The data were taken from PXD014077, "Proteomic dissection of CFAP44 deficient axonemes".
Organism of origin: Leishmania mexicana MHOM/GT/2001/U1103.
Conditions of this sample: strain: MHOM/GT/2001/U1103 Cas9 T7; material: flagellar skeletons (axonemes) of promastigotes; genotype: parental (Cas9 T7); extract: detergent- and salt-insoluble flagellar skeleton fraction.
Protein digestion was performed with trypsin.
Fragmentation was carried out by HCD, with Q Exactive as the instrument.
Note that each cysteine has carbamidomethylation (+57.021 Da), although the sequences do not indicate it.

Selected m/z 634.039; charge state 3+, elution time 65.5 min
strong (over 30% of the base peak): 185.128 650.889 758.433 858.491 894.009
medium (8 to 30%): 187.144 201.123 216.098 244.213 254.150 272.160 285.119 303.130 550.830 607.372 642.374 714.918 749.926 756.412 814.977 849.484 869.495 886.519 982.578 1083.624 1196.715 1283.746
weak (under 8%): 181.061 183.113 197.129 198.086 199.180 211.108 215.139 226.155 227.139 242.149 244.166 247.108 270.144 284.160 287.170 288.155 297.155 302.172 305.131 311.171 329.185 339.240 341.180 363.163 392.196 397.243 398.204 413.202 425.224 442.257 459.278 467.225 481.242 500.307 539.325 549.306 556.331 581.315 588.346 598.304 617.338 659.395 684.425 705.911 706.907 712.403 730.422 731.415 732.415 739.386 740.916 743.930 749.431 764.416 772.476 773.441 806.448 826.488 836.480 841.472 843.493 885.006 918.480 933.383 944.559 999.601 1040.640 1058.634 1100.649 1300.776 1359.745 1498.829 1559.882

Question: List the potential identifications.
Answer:
1. LASLSQSLTLLNSIQRR	0.99

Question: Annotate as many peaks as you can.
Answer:
y(3) 459.278
y(5) 659.395
y(6) 773.441
y(7) 886.519
y(8) 999.601
y(8)^2 500.307
y(9) 1100.649
y(9)^2 550.830
y(10)^2 607.372
y(11) 1300.776
y(11)^2 650.889
y(12)^2 714.918
y(13)^2 758.433
y(14)^2 814.977
y(15)^2 858.491
y(16)^2 894.009
b(2) 185.128
b(3) 272.160
y(3)-NH3 442.257
y(5)-NH3 642.374
y(6)-NH3 756.412
y(7)-NH3 869.495
y(8)-NH3 982.578
y(9)-NH3 1083.624
y(10)-NH3 1196.715
y(11)-NH3 1283.746
y(12)-H2O^2 705.911
y(13)-NH3 1498.829
y(13)-H2O^2 749.431
y(13)-NH3^2 749.926
y(15)-H2O^2 849.484
y(16)-H2O^2 885.006
b(3)-H2O 254.150
a(3) 244.166
int(SL-H2O) 183.113
int(LT-CO) 187.144
int(LT-H2O) 197.129
int(SQ-H2O) 198.086
int(SL) 201.123
int(LT) 215.139
int(SQ) 216.098
int(IQ) 242.149
int(SLS-H2O) 270.144
int(SLT-H2O) 284.160
int(SQS-H2O) 285.119
int(SLS) 288.155
int(SLT) 302.172
int(SQS) 303.130
int(LSQ-H2O) 311.171
int(LSQ) 329.185

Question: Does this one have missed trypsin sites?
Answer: 1, C-terminal to R16.

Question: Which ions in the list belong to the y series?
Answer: y3, y5, y6, y7, y8, y9, y10, y11, y12, y13, y14, y15 and y16.